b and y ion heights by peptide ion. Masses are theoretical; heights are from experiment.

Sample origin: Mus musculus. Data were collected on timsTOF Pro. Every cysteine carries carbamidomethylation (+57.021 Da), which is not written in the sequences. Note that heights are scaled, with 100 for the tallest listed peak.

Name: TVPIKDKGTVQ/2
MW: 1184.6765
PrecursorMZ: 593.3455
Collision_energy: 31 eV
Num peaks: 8
298.176 71 b(3)
532.309 7 y(5)
647.336 35 y(6)
775.431 86 y(7)
839.499 45 b(8)
888.515 55 y(8)
985.568 100 y(9)
1039.615 34 b(10)

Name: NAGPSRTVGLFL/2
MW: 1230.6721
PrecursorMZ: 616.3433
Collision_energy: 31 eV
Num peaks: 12
392.254 46 y(3)
548.344 48 y(5)
583.295 42 b(6)
684.342 43 b(7)
783.411 39 b(8)
805.493 46 y(7)
840.432 59 b(9)
892.525 36 y(8)
953.516 100 b(10)
989.578 32 y(9)
1046.599 37 y(10)
1100.585 41 b(11)

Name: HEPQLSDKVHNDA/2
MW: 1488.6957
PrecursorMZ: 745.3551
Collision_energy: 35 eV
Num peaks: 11
319.125 49 y(3)
456.184 75 y(4)
555.252 100 y(5)
605.304 81 b(5)
683.347 46 y(6)
798.374 51 y(7)
807.363 94 b(7)
885.406 93 y(8)
935.458 46 b(8)
998.490 10 y(9)
1034.526 88 b(9)

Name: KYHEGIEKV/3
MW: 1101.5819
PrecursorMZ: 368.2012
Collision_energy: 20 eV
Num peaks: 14
337.690 78 y(6)^2+
375.224 32 y(3)
406.219 46 y(7)^2+
429.211 46 b(7)^2+
429.224 57 b(3)
487.751 91 y(8)^2+
488.308 56 y(4)
493.259 42 b(8)^2+
545.329 100 y(5)
558.267 37 b(4)
615.289 78 b(5)
674.372 61 y(6)
728.373 45 b(6)
857.415 8 b(7)

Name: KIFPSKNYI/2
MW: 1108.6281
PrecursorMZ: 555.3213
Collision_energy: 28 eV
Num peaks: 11
389.255 75 b(3)
409.208 34 y(3)
537.303 28 y(4)
573.340 30 b(5)
624.335 43 y(5)
701.434 22 b(6)
721.388 100 y(6)
815.477 27 b(7)
868.456 81 y(7)
978.541 20 b(8)
981.540 26 y(8)

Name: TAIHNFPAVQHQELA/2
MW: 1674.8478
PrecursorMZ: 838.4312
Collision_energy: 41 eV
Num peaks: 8
423.235 30 b(4)
460.240 45 y(4)
537.278 80 b(5)
597.299 67 y(5)
684.346 100 b(6)
824.426 46 y(7)
992.516 72 y(9)
1079.563 12 b(10)

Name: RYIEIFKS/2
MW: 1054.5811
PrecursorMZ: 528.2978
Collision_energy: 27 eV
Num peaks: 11
320.172 7 b(2)
381.213 8 y(3)
433.256 6 b(3)
494.297 9 y(4)
562.298 47 b(4)
623.340 2 y(5)
675.382 68 b(5)
736.424 8 y(6)
822.451 100 b(6)
899.487 3 y(7)
950.546 7 b(7)

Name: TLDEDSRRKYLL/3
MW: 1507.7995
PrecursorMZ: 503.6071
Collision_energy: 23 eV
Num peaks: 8
330.166 9 b(3)
468.293 18 y(7)^2+
525.806 11 y(8)^2+
574.235 15 b(5)
590.328 16 y(9)^2+
647.841 100 y(10)^2+
689.360 13 b(11)^2+
704.383 31 y(11)^2+

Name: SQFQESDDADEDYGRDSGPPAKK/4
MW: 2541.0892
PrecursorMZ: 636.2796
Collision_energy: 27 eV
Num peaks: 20
342.706 19 y(7)^2+
363.166 35 b(3)
443.298 28 y(4)
491.225 14 b(4)
506.780 31 y(10)^2+
540.350 17 y(5)
588.312 69 y(11)^2+
620.267 40 b(5)
645.826 29 y(12)^2+
684.404 44 y(7)
710.347 41 y(13)^2+
767.860 100 y(14)^2+
803.379 41 y(15)^2+
822.326 23 b(7)
860.892 26 y(16)^2+
918.406 31 y(17)^2+
937.353 34 b(8)
961.922 12 y(18)^2+
1008.391 13 b(9)
1026.443 34 y(19)^2+